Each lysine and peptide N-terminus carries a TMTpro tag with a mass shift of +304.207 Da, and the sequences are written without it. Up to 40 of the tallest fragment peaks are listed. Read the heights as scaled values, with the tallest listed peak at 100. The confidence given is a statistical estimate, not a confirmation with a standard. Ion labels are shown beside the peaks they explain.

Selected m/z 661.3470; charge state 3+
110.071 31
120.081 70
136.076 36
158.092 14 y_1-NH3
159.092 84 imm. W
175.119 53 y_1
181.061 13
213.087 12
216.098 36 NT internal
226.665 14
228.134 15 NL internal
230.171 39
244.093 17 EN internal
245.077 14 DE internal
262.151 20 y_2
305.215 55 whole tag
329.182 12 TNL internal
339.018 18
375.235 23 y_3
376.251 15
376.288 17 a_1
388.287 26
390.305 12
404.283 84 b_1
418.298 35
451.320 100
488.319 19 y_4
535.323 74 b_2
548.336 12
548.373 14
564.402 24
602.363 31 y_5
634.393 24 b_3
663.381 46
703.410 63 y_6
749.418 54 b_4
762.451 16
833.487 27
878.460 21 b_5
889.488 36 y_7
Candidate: VMVDENTWTNLLSR - 0.99
Chemical formula: C80[13C]7H141N21[15N]2O27S | Monoisotopic mass: 1981.0264 Da | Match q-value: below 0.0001 | Order not shown by the fragments: N6-T7

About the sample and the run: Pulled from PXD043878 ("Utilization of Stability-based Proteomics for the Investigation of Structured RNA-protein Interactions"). The material is from Homo sapiens. The sample: strain: LNCaP; material: nuclear lysate. The peptides result from digestion with trypsin. Tandem mass spectra were obtained on Orbitrap Exploris 480 by means of HCD fragmentation.